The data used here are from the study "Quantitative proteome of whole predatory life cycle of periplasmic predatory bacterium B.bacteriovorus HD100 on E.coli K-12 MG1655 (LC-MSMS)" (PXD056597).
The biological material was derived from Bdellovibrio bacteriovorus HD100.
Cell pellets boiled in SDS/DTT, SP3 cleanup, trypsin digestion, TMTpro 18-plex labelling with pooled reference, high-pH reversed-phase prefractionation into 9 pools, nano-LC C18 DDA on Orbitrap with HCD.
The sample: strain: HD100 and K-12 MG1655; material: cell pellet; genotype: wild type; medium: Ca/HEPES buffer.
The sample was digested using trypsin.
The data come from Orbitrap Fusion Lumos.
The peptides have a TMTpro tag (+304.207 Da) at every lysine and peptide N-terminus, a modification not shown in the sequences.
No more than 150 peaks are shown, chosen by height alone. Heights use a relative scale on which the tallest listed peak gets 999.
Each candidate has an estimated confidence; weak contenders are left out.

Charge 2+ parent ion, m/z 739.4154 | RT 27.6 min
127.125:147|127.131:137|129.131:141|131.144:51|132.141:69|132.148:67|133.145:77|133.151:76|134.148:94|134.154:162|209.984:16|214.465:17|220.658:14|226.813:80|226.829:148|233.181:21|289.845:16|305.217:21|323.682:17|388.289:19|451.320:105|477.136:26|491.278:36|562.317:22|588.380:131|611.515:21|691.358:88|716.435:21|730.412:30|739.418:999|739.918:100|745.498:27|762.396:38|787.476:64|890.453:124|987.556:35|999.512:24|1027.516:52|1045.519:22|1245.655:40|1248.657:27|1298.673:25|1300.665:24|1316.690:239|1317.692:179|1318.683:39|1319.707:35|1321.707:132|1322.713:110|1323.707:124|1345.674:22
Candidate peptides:
1) GEAEAQHK	99%
PTMs: only the fixed ones
Theoretical neutral mass: 1476.8182 Da
Error: -1.3 ppm
Explained intensity: 66%
Order not fixed by the main ion series: G1-E2
Ions assigned: 451.320 y1, 588.380 y2, 716.435 y3, 787.476 y4, 987.556 y6, 491.278 b2, 562.317 b3, 691.358 b4, 762.396 b5, 890.453 b6, 1027.516 b7, 730.412 precursor-18^2, 739.418 precursor^2, 305.217 whole tag, 127.125 reporter, 127.131 reporter, 129.131 reporter, 131.144 reporter, 132.141 reporter, 132.148 reporter, 133.145 reporter, 133.151 reporter, 134.148 reporter, 134.154 reporter, 739.918 precursor^2 isotope